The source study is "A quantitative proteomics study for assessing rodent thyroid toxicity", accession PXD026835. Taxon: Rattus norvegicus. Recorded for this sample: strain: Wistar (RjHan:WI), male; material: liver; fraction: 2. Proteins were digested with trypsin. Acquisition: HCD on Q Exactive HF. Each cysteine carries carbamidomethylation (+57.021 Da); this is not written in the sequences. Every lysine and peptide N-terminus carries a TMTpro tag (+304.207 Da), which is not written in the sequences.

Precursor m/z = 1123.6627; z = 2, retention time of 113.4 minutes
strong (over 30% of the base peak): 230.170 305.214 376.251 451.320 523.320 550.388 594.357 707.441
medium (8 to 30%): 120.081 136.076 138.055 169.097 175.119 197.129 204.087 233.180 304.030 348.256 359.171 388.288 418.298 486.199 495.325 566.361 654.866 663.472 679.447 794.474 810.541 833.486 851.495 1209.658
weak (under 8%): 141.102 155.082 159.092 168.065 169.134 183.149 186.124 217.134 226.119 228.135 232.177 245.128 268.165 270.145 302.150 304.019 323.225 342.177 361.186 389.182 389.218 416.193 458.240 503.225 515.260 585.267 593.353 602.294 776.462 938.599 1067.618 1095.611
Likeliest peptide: AFAISGPFNVQFLVK (prob. 99%)
Elemental formula: C96[13C]14H170N20[15N]4O25
Explained intensity: 73%
Bond coverage: 13 of 14
Observed mass: 2245.311 Da
Peak labels:
- 120.081: F immonium
- 155.082: internal-GP
- 217.134: internal-PF-28
- 228.135: internal-VQ
- 245.128: internal-PF
- 302.150: internal-GPF
- 305.214: whole tag
- 342.177: internal-NVQ
- 348.256: a1
- 359.171: internal-PFN
- 361.186: internal-FNV
- 376.251: b1
- 389.182: internal-SGPF
- 389.218: internal-QFL
- 416.193: internal-GPFN
- 451.320: y1
- 458.240: internal-PFNV
- 495.325: a2
- 523.320: b2
- 550.388: y2
- 566.361: a3
- 594.357: b3
- 663.472: y3
- 679.447: a4
- 707.441: b4
- 776.462: b5-18
- 794.474: b5
- 810.541: y4
- 833.486: b6-18
- 851.495: b6
- 938.599: y5
- 1067.618: a8
- 1095.611: b8
- 1209.658: b9